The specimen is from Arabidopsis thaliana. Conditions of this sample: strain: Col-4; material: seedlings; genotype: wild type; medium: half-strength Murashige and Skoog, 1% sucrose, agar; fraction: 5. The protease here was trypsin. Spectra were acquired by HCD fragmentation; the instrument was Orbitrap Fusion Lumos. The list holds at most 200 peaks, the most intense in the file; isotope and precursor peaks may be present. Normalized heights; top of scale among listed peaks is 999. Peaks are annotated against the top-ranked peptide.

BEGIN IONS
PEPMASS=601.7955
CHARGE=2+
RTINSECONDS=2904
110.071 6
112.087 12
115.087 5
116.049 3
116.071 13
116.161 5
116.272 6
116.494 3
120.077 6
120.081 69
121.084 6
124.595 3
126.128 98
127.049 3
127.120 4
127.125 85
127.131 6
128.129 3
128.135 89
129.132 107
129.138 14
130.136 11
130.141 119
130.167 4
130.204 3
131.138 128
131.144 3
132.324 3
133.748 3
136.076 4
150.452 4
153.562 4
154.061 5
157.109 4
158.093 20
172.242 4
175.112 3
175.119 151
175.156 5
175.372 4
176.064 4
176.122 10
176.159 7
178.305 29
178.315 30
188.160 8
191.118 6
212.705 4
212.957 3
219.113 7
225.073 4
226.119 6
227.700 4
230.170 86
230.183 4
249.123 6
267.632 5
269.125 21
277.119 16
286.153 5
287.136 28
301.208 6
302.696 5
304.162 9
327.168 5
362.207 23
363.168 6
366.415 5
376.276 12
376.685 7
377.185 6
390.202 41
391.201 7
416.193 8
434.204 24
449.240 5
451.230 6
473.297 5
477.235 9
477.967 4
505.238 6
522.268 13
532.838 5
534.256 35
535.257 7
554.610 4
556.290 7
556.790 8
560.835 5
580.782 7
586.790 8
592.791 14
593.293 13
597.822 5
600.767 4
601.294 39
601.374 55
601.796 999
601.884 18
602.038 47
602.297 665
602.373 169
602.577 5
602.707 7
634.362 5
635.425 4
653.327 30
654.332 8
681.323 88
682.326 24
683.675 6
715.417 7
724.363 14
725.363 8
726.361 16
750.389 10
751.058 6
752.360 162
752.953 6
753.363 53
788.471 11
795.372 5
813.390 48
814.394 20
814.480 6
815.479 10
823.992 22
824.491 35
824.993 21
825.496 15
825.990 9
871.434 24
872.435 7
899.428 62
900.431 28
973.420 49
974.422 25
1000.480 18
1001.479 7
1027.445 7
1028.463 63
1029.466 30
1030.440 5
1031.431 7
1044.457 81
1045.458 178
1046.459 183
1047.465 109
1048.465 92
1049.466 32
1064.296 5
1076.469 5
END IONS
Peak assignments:
parent++: 601.796
parent++ isotope: 602.297
b5+: 752.360
y1+: 175.119
tag reporter: 131.138
tag reporter: 130.141
tag reporter: 129.132
tag reporter: 126.128
tag reporter: 128.135
b4+: 681.323
tag ion: 230.170
tag reporter: 127.125
imm. F: 120.081
b7+: 1028.463
b6+: 899.428
b5+ isotope: 753.363
y7+: 813.390
b1+: 390.202
b3+: 534.256
a4+: 653.327
b7+ isotope: 1029.466
b6+ isotope: 900.431
y2-NH3+: 287.136
y3-NH3+: 434.204
b4+ isotope: 682.326
a6+: 871.434
a1+: 362.207
y1-NH3+: 158.093
y7+ isotope: 814.394
a7+: 1000.480
int FE: 277.119
y6+: 726.361
a5+: 724.363
parent-H2O++: 592.791
tag reporter: 129.138
y4+: 522.268
parent-H2O++ isotope: 593.293
imm. R-NH3: 112.087
tag reporter: 130.136
b2+: 477.235
y2+: 304.162
a4+ isotope: 654.332
a5+ isotope: 725.363
a7+ isotope: 1001.479
a6+ isotope: 872.435
b3+ isotope: 535.257
int FA: 219.113
y3+: 451.230
tag reporter: 127.131
y4-NH3+: 505.238
int FA-CO: 191.118
int FE-CO: 249.123
imm. F isotope: 121.084
int SGFA: 363.168
a2+: 449.240
y2-H2O+: 286.153
y7-H2O+: 795.372
tag reporter: 127.120
y1-H2O+: 157.109
tag reporter: 131.144
tag reporter: 128.129
Peptide: (+229.16)-C(+57.02)SGFAFER [near certain]
Elemental formula: C50[13C]4H80N13[15N]O15S; Calculated mass: 1201.5753 Da; Mass error: +1.0 ppm; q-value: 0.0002; Source protein: 12S seed storage protein CRB (CRB, P15456); Position in protein: 63-70